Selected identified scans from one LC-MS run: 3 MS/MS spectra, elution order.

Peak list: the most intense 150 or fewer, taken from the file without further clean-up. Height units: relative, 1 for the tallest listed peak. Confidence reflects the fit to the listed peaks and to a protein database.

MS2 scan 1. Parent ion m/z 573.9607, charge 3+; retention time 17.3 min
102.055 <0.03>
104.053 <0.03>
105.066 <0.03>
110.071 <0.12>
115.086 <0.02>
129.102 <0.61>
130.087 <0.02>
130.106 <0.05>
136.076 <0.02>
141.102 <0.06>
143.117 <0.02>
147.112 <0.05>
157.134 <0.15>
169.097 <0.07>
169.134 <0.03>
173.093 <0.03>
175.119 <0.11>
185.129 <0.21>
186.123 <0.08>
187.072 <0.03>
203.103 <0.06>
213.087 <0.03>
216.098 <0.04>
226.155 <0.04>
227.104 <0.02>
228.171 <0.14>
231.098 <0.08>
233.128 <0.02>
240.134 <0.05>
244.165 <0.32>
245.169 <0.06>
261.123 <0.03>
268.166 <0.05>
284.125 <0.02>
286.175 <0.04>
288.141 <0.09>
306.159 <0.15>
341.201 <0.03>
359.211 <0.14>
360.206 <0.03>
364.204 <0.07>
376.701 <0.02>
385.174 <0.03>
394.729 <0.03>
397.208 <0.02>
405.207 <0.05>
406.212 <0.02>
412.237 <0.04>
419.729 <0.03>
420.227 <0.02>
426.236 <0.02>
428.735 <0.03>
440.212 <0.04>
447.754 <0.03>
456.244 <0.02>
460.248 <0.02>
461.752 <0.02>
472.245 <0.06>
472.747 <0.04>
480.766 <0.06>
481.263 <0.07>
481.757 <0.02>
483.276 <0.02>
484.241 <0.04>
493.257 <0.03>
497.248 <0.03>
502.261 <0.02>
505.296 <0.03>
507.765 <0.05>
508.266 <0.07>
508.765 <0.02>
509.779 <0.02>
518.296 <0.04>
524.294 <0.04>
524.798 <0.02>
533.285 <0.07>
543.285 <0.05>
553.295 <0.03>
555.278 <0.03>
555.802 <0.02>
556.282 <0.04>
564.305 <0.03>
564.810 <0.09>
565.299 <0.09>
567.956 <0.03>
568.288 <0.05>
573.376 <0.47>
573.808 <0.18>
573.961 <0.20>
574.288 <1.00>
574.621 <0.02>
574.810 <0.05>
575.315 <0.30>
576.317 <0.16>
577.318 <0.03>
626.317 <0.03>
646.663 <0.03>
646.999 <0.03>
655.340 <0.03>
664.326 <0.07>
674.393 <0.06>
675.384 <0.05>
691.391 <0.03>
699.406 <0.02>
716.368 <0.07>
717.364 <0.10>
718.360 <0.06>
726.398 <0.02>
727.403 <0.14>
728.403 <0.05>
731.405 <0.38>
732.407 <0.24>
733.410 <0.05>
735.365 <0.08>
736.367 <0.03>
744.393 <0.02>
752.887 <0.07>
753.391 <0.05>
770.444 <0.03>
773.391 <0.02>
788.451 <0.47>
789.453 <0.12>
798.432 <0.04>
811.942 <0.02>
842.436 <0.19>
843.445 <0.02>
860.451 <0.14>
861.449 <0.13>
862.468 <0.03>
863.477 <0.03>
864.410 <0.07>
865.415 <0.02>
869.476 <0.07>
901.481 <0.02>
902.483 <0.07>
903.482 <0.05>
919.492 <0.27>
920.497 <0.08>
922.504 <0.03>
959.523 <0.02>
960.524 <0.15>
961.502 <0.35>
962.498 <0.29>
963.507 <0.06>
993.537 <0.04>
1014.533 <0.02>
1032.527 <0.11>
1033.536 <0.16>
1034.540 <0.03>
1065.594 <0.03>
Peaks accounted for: [(102.055, "imm(E)"), (104.053, "imm(M)"), (175.119, "y1"), (216.098, "b2"), (419.729, "b7-H2O 2+"), (420.227, "b7-H2O 2+ iso1"), (428.735, "b7 2+"), (493.257, "b8 2+"), (502.261, "y12 3+"), (533.285, "y4"), (567.956, "precursor-H2O 3+"), (568.288, "precursor-NH3 3+"), (573.961, "precursor 3+"), (664.326, "y5"), (735.365, "y6"), (736.367, "y6 iso1"), (752.887, "y12 2+"), (753.391, "y12 2+ iso1"), (864.410, "y7"), (865.415, "y7 iso1")]
Best hit: SQLRNKEEAMNMLR
Certainty: good
Modifications: none; Share of listed intensity explained: 9%; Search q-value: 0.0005; Species: Akkermansia muciniphila; Order not fixed by the main ion series: S1-Q2, L3-E7, N11-L13
Further peaks fit a co-eluting peptide: IATEGVGITER, charge 2, m/z 573.31; its peaks: b2 185.129, b3 286.175, y3 405.207, y4 518.296, y5 575.315, y7 731.405, y8 860.451, y10 1032.527

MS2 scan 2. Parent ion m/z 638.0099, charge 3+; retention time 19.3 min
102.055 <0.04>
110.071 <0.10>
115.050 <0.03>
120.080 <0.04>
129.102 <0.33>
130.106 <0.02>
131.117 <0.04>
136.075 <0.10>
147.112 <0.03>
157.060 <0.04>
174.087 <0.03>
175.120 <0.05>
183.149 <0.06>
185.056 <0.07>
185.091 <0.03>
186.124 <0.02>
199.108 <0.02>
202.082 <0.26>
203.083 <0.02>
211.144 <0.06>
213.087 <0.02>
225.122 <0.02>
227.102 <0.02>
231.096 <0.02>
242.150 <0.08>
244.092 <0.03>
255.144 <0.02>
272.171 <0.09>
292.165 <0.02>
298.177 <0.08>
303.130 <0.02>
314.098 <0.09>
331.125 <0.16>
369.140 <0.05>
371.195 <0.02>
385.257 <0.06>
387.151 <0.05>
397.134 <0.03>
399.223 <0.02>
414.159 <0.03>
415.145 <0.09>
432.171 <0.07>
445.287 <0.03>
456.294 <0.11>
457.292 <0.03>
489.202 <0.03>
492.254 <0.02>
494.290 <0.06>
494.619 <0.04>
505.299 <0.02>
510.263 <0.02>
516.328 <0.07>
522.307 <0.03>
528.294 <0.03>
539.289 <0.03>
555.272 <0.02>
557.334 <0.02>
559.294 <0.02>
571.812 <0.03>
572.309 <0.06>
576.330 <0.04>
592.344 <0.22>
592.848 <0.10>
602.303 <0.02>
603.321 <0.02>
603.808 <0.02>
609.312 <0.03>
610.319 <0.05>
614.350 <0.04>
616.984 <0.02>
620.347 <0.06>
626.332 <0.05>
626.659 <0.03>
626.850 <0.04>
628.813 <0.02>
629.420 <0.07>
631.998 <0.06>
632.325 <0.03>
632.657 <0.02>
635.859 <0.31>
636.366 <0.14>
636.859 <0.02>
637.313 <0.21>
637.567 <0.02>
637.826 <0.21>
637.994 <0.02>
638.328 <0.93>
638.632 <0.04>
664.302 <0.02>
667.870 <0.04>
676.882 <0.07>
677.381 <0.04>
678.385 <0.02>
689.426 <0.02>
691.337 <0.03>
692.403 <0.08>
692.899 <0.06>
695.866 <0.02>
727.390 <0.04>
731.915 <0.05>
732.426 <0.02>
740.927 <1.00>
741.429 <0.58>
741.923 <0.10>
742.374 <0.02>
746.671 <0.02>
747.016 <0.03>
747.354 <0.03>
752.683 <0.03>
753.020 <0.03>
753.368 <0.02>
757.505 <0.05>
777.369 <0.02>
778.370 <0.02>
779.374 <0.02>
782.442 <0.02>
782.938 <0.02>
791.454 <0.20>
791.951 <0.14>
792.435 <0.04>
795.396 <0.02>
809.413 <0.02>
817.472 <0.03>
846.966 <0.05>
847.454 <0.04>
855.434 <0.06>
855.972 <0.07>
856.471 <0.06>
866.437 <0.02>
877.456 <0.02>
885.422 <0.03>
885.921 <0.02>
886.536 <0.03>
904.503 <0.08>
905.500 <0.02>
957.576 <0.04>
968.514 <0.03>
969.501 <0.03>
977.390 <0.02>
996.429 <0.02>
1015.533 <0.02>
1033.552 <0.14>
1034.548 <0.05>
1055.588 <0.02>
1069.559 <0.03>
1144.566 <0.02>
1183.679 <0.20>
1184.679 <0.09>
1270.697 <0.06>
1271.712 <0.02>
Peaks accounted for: [(102.055, "imm(E)"), (129.102, "y1-H2O"), (130.106, "y1-H2O iso1"), (147.112, "y1"), (174.087, "a2"), (183.149, "PL-CO internal"), (185.056, "b2-NH3"), (185.091, "SP internal"), (199.108, "TP internal"), (202.082, "b2"), (203.083, "b2 iso1"), (211.144, "PL internal"), (213.087, "ET-H2O internal"), (227.102, "PE internal"), (231.096, "ET internal"), (244.092, "NE internal"), (298.177, "PLS internal"), (303.130, "a3"), (314.098, "b3-NH3"), (331.125, "b3"), (399.223, "TPLS internal"), (414.159, "b4-H2O"), (415.145, "b4-NH3"), (432.171, "b4"), (445.287, "y4"), (516.328, "y5"), (592.344, "y11 2+"), (592.848, "y11 2+ iso1"), (626.850, "y12-H2O 2+"), (631.998, "precursor-H2O 3+"), (635.859, "y12 2+"), (636.366, "y12 2+ iso1"), (692.403, "y13 2+"), (692.899, "y13 2+ iso1"), (731.915, "y14-H2O 2+"), (740.927, "y14 2+"), (741.429, "y14 2+ iso1"), (757.505, "y7"), (782.442, "y15-H2O 2+"), (782.938, "y15-H2O 2+ iso1"), (791.454, "y15 2+"), (791.951, "y15 2+ iso1"), (846.966, "y16-H2O 2+"), (847.454, "y16-NH3 2+"), (855.972, "y16 2+"), (856.471, "y16 2+ iso1"), (886.536, "y8"), (957.576, "y9"), (1183.679, "y11"), (1184.679, "y11 iso1"), (1270.697, "y12")]
Best hit: SNETPLSPEAEKLAAARK
Certainty: firm
Modifications: none; Share of listed intensity explained: 53%; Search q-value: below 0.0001; Species: Akkermansia muciniphila; Order not fixed by the main ion series: S1-N2, P8-E9, K12-L13, A15-R17
Further peaks fit a co-eluting peptide: LQESGALAGSTLK, charge 2, m/z 637.85; its peaks: b2 242.150, b3 371.195, y5 505.299, y9 817.472, y11 1033.552

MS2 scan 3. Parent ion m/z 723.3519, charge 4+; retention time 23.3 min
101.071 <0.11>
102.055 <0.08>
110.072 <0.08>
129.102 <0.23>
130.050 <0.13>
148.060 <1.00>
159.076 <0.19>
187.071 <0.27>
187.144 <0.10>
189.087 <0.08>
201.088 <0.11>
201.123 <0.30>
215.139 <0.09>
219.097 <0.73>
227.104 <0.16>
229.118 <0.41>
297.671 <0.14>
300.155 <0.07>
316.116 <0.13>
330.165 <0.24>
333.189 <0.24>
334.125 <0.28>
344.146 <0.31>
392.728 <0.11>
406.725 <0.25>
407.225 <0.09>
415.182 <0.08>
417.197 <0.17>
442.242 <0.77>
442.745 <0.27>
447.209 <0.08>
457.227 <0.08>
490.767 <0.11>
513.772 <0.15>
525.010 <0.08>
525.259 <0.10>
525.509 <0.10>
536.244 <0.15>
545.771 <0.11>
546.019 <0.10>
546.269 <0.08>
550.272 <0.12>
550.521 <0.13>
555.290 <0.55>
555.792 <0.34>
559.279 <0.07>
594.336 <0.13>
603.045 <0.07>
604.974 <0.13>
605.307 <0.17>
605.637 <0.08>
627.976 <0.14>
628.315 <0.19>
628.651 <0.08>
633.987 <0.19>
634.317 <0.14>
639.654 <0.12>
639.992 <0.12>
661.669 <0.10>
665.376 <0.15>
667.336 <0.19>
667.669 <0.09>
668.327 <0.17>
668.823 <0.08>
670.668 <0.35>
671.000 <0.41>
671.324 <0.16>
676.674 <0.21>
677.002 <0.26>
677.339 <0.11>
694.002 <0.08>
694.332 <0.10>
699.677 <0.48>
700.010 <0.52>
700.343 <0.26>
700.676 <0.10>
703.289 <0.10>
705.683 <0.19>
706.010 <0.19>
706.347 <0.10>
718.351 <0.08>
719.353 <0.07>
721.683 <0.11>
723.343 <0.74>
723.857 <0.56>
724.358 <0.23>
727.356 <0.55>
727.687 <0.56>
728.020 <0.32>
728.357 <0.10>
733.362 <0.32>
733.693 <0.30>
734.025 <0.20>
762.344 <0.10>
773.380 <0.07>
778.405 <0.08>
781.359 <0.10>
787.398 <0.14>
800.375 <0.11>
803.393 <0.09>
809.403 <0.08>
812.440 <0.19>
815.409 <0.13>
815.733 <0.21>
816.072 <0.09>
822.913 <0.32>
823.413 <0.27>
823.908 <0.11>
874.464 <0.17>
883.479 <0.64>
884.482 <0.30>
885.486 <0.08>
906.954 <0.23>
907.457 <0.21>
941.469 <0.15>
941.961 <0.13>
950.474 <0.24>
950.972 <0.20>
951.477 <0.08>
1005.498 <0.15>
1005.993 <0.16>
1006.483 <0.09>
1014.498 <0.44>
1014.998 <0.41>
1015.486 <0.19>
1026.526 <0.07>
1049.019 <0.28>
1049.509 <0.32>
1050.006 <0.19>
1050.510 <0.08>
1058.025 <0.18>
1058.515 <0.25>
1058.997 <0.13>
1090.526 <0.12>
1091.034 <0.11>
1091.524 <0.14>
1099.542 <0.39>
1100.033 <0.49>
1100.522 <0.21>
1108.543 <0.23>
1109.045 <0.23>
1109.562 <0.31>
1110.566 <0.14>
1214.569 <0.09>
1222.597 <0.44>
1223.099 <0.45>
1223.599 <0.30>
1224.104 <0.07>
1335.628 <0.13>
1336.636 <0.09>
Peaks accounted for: [(101.071, "imm(Q)"), (102.055, "imm(E)"), (110.072, "imm(H)"), (130.050, "y1-H2O"), (148.060, "y1"), (159.076, "AS internal"), (187.071, "DA internal"), (187.144, "TL-CO internal"), (189.087, "ST internal"), (201.088, "y2-H2O"), (201.123, "LD-CO internal"), (215.139, "TL internal"), (219.097, "y2"), (227.104, "PE internal"), (229.118, "LD internal"), (297.671, "b6 2+"), (300.155, "IDA internal"), (316.116, "y3-H2O"), (330.165, "TLD internal"), (333.189, "b7 2+"), (334.125, "y3"), (344.146, "DID internal"), (406.725, "b8 2+"), (407.225, "b8 2+ iso1"), (415.182, "DIDA internal"), (417.197, "STLD internal"), (442.242, "b9 2+"), (442.745, "b9 2+ iso1"), (447.209, "y4"), (457.227, "LDID internal"), (490.767, "b10 2+"), (525.259, "b15 3+"), (536.244, "PETHA internal"), (555.290, "b11 2+"), (555.792, "b11 2+ iso1"), (594.336, "b6"), (604.974, "b18 3+"), (605.307, "b18 3+ iso1"), (605.637, "b18 3+ iso2"), (633.987, "b19 3+"), (634.317, "b19 3+ iso1"), (665.376, "b7"), (676.674, "b20 3+"), (705.683, "b21 3+"), (787.398, "b15 2+"), (812.440, "b8"), (815.409, "b24 3+"), (822.913, "b16 2+"), (823.413, "b16 2+ iso1"), (823.908, "b16 2+ iso2"), (883.479, "b9"), (884.482, "b9 iso1"), (885.486, "b9 iso2"), (906.954, "b18 2+"), (907.457, "b18 2+ iso1"), (941.469, "b19-H2O 2+"), (950.474, "b19 2+"), (950.972, "b19 2+ iso1"), (951.477, "b19 2+ iso2"), (1005.498, "b20-H2O 2+"), (1005.993, "b20-H2O 2+ iso1"), (1014.498, "b20 2+"), (1014.998, "b20 2+ iso1"), (1049.019, "b21-H2O 2+"), (1058.025, "b21 2+"), (1099.542, "b22-H2O 2+"), (1108.543, "b22 2+"), (1109.045, "b22 2+ iso1"), (1109.562, "b11"), (1110.566, "b11 iso1"), (1222.597, "b24 2+"), (1223.099, "b24 2+ iso1"), (1223.599, "b24 2+ iso2"), (1224.104, "b24 2+ iso3")]
Best hit: KAASVHAFAPEPETHAPASQSTLDIDAE
Certainty: firm
Modifications: none; Share of listed intensity explained: 55%; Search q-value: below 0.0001; Species: Akkermansia muciniphila; Order not fixed by the main ion series: K1-H6, P12-H15, P17-A18, L23-D24

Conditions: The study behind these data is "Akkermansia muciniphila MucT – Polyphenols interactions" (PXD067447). Sample organism: Akkermansia muciniphila ATCC BAA-835. Sample conditions: strain: MucT (ATCC BAA-835); material: cells; medium: basal medium; treatment: vehicle control; time: 12 h. Proteins were proteolysed with trypsin. Run on Orbitrap Exploris 480, fragmented with HCD.